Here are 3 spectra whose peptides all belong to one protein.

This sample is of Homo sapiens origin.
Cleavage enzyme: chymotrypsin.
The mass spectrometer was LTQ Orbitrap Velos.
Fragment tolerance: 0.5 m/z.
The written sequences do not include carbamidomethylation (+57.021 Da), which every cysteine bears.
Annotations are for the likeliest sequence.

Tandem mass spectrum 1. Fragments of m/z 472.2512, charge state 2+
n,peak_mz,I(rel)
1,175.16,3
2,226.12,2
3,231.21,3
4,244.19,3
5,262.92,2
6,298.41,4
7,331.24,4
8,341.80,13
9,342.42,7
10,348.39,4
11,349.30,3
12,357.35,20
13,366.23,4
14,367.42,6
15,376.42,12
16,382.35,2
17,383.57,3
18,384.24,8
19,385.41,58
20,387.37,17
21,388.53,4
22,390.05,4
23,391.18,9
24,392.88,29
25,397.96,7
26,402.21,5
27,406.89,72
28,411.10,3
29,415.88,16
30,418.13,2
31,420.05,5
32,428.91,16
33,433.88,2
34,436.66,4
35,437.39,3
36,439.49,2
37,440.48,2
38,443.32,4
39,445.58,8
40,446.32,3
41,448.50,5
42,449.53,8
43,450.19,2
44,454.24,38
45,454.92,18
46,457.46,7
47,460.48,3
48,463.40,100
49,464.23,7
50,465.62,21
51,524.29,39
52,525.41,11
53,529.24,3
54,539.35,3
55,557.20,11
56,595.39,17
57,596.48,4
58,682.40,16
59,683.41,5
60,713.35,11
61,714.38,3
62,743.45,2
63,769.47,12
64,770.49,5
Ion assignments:
b_2 175.16
y_2 231.21
b_3-H2O 244.19
y_6++ 341.80
b_7++ 357.35
y_7-H2O++ 376.42
y_7++ 385.41
y_3 387.37
y_3 isotope 388.53
b_5-H2O 402.21
b_8++ 406.89
y_8++ 428.91
prec-H2O++ 463.40
y_4 524.29
y_4 isotope 525.41
a_6 529.24
b_6 557.20
y_5 595.39
y_5 isotope 596.48
y_6 682.40
y_6 isotope 683.41
b_7 713.35
b_7 isotope 714.38
y_7 769.47
y_7 isotope 770.49
Ranking:
1) SSSSAHRVL (99%)

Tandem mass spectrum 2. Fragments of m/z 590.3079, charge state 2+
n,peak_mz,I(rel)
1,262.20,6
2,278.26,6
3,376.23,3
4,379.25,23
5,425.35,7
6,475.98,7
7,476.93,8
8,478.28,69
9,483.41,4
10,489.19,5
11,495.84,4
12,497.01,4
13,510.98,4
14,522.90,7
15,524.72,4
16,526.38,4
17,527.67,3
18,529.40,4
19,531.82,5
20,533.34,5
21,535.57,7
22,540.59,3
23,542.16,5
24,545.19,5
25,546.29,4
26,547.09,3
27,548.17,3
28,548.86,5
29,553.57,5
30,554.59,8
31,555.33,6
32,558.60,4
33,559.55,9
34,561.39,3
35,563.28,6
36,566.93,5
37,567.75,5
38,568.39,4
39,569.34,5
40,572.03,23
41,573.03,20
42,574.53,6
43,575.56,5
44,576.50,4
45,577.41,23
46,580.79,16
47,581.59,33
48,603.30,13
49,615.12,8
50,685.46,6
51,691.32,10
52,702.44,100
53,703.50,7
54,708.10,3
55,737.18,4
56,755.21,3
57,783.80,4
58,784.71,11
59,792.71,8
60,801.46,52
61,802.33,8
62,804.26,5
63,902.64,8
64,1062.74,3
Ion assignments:
y_2 278.26
b_3 376.23
y_3 379.25
y_4 478.28
y_5 577.41
prec-H2O++ 581.59
b_5 603.30
b_6-NH3 685.46
y_6 691.32
b_6 702.44
b_6 isotope 703.50
b_7 801.46
b_7 isotope 802.33
b_8 902.64
Ranking:
1) IDFLNVVTCV (99%)

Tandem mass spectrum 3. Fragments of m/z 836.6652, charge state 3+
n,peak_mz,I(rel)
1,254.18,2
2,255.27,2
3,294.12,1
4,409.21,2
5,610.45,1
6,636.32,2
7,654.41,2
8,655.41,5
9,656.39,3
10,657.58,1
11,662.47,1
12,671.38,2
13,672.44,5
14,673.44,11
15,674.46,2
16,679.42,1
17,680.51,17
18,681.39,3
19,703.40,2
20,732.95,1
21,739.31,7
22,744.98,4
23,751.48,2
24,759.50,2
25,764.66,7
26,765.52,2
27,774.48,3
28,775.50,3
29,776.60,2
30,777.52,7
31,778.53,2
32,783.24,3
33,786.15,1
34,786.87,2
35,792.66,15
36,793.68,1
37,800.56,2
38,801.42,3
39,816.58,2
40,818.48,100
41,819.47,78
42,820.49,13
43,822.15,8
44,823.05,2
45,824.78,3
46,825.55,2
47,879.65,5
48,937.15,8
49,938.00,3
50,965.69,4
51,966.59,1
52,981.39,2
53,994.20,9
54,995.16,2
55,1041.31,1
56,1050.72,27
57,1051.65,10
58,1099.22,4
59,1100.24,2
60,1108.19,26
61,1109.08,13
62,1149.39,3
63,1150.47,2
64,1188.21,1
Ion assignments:
y_3 409.21
y_6 636.32
b_11++ 680.51
b_13++ 764.66
b_21+++ 792.66
b_14++ 822.15
b_15++ 879.65
b_16++ 937.15
b_17++ 965.69
b_18++ 994.20
b_19++ 1050.72
b_20++ 1108.19
y_11 1149.39
y_11 isotope 1150.47
Ranking:
1) TGVRCEQPRCDPADDDGGLDCD (99%)

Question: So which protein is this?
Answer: Netrin-G2 (NTNG2, Q96CW9).

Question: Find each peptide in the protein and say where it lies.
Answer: SSSSAHRVL (186-194), IDFLNVVTCV (365-374), TGVRCEQPRCDPADDDGGLDCD (482-503).

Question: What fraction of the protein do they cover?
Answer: 8% coverage, from 41 of 530 residues.